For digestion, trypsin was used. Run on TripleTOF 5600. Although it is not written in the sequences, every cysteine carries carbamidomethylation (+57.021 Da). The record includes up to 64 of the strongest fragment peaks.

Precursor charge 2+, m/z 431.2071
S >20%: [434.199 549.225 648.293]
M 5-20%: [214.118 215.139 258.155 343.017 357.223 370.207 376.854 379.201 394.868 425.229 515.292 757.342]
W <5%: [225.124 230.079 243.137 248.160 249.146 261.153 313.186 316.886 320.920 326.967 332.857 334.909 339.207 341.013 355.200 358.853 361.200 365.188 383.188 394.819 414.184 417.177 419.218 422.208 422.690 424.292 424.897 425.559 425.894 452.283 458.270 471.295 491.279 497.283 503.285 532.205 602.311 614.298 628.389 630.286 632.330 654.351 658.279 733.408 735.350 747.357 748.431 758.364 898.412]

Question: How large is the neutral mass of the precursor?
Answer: Multiplying (m/z − 1.00728) by 2 gives a neutral mass of 860.400 Da.

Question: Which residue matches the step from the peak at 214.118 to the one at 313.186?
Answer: Gap 99.068: valine (V), residue mass 99.068.

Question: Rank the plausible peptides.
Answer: NVVDGSDR (confidence 0.98)

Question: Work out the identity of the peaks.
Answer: 214.12 (b2), 313.19 (b3), 417.18 (y4-NH3), 422.69 (prec-NH3++), 434.20 (y4), 549.23 (y5), 630.29 (y6-H2O), 648.29 (y6), 747.36 (y7)

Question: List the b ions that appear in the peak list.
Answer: b2 and b3.

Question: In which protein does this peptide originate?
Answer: Alpha-2-macroglobulin-like (LOC118936592, A0A8C7WD40), residues 961 to 968; the same sequence is also encoded elsewhere (other genes: 14).

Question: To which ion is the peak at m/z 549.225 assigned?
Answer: The signal at m/z 549.225 corresponds to y5, namely the last 5 residues (DGSDR), charge 1+.